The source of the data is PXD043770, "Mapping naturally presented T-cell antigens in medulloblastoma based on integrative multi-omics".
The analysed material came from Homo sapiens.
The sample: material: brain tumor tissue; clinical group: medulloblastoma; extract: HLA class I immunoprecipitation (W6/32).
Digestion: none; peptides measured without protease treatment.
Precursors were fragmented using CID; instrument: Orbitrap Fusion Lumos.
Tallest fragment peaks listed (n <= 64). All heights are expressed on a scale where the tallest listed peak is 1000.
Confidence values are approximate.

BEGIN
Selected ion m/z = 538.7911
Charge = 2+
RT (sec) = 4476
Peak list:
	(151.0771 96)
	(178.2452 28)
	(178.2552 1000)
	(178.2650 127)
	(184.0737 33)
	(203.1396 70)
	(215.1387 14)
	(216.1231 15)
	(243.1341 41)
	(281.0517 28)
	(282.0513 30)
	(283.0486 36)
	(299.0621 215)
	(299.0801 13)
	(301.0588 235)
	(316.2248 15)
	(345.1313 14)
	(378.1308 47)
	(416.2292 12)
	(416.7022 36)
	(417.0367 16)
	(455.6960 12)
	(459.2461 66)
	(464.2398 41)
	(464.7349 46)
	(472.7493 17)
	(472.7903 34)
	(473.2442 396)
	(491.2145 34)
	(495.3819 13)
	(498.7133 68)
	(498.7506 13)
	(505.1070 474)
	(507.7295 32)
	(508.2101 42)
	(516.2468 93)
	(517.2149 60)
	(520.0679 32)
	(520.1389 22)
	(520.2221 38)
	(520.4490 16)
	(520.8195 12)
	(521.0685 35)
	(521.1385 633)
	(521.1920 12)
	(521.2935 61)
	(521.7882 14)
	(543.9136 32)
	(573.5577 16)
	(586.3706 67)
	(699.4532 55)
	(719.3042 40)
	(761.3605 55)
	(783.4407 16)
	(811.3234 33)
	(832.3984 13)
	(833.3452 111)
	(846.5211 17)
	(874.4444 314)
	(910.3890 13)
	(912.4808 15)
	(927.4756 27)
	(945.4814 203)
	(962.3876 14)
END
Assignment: DDFLNRIAL 99%
Modifications: none; Monoisotopic mass: 1075.5662 Da; Precursor error: +1.3 ppm; Cleavages seen: 6 of 8; Protein match: Cyclin-H (CCNH, P51946); Protein's organism: Homo sapiens; Residues whose order the peaks leave open: N5-R6
Fragment matches: {"y(2)": 203.14, "y(3)": 316.22, "y(5)": 586.37, "y(6)": 699.45, "y(7)": 846.52, "b(3)": 378.13, "b(4)": 491.21, "b(6)": 761.36, "b(7)": 874.44, "b(8)": 945.48, "b(8)^2": 473.24, "b(8)-18": 927.48, "b(8)-18^2": 464.24, "b(8)-17^2": 464.73}